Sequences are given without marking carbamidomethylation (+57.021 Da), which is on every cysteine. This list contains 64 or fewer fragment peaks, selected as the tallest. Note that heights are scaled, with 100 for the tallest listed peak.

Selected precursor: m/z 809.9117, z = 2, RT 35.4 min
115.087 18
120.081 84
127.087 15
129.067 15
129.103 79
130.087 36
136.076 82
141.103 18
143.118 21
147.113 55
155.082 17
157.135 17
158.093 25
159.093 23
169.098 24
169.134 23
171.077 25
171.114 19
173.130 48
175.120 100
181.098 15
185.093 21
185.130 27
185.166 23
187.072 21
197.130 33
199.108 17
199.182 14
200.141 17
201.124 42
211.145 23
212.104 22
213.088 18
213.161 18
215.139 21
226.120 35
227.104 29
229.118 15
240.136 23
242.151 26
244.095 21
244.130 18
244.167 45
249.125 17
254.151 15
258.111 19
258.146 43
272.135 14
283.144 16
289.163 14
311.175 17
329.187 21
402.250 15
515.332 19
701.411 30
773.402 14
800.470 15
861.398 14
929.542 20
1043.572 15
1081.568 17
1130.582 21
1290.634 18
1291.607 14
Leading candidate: SGLACSNEVWILNR
Confidence in the match: very high
PTMs: only the fixed ones
Calculated mass: 1617.7933 Da
Precursor mass error: +9.6 ppm
Explained intensity: 24%
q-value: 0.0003
Taxon: Cavia porcellus
Measured neutral mass: 1617.809 Da
Peak identities:
175.120,y1
289.163,y2
402.250,y3
515.332,y4
701.411,y5
1043.572,y8
1290.634,y10
258.146,b3
329.187,b4
158.093,y1-NH3
272.135,y2-NH3
240.136,b3-H2O
311.175,b4-H2O
242.151,int. GLA
159.093,Imm-W

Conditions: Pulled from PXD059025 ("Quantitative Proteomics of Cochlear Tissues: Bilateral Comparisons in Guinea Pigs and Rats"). The study covers Rattus norvegicus and Cavia porcellus. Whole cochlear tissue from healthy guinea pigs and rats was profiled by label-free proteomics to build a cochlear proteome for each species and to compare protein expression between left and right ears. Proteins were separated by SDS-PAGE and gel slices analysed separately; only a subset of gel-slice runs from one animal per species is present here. Sample conditions: run type: fraction series; material: cochlea (whole tissue); health: healthy; extract: SDS-PAGE in-gel trypsin digest; fraction: gel slice 2. The digestion used trypsin. Which instrument and fragmentation? Q Exactive and HCD.